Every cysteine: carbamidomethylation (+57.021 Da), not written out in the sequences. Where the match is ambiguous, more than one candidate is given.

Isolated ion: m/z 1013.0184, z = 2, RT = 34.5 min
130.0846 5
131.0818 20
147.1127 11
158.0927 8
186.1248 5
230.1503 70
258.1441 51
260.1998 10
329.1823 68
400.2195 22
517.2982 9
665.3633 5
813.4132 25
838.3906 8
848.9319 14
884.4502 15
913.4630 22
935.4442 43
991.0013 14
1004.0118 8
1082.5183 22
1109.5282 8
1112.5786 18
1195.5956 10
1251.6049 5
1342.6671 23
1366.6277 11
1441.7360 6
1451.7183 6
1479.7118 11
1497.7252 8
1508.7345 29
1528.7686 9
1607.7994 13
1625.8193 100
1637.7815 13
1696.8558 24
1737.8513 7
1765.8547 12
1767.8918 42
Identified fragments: [(147.1127, "y(1) +K"), (260.1998, "y(2) +L"), (517.2982, "y(4) +EQ"), (838.3906, "y(7) +PSD[Cation:Na]"), (935.4442, "y(8) +P"), (1082.5183, "y(9) +F"), (1195.5956, "y(10) +I"), (1342.6671, "y(11) +F"), (1441.7360, "y(12) +V"), (1528.7686, "y(13) +S"), (1625.8193, "y(14) +P"), (813.4132, "y(14)++"), (1696.8558, "y(15) +A"), (848.9319, "y(15)++"), (1767.8918, "y(16) +A"), (884.4502, "y(16)++"), (258.1441, "b(3) +GTV"), (329.1823, "b(4) +A"), (400.2195, "b(5) +A"), (1508.7345, "b(15)"), (1637.7815, "b(16) +E"), (1765.8547, "b(17) +Q"), (130.0846, "y(1)-NH3"), (1607.7994, "y(14)-H2O"), (665.3633, "b(8)-H2O"), (131.0818, "a(2)"), (230.1503, "a(3)"), (1737.8513, "a(17)"), (1004.0118, "p-H2O++")]
Best match: GTVAAPSVFIFPPSDEQLK and a sodium ion in place of a proton (+21.982 Da), position not fixed by the fragments, strong, 90%
Protein: Immunoglobulin kappa light chain (P0DOX7) | Residues: 108-126 | Precursor neutral mass: 2024.022 Da

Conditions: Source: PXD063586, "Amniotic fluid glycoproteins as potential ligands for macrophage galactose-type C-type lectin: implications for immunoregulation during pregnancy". Sample species: Homo sapiens. Conditions of this sample: material: amniotic fluid. The proteins were cleaved with trypsin. Instrument of acquisition: Orbitrap Exploris 480.